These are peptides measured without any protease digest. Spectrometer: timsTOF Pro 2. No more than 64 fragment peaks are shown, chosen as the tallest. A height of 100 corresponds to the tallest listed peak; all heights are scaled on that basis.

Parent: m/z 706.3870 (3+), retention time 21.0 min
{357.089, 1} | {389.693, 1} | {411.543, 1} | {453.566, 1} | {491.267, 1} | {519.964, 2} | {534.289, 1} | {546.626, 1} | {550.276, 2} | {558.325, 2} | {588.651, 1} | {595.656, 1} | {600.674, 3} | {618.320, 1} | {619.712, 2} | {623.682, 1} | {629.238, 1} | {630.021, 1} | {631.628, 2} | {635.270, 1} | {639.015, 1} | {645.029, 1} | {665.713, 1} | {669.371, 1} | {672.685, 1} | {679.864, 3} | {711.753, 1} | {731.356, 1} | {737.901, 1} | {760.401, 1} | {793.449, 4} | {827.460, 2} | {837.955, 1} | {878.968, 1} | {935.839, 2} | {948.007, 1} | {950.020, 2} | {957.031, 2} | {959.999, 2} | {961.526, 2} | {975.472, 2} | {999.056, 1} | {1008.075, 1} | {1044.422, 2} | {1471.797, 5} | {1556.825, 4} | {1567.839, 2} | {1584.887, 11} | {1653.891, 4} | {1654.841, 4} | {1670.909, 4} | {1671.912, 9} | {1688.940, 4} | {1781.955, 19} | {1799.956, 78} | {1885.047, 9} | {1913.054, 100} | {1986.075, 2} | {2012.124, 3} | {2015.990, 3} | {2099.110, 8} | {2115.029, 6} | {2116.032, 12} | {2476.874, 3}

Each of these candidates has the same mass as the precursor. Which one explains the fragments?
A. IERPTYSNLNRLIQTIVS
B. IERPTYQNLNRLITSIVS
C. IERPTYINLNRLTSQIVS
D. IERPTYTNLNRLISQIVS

The answer is D. b and y ions that find a matching peak: 5 for A, 6 for B, 7 for C and 10 for D.

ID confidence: 0.95
Interpreted peaks: 679.864 = b11^2+, 760.401 = b6, 827.460 = b14-H2O^2+, 957.031 = b16^2+, 975.472 = b8, 1471.797 = b12, 1567.839 = b13-NH3, 1584.887 = b13, 1653.891 = b14-H2O, 1671.912 = b14, 1781.955 = b15-H2O, 1799.956 = b15, 1885.047 = a16, 1913.054 = b16, 1986.075 = y17-H2O, 2012.124 = b17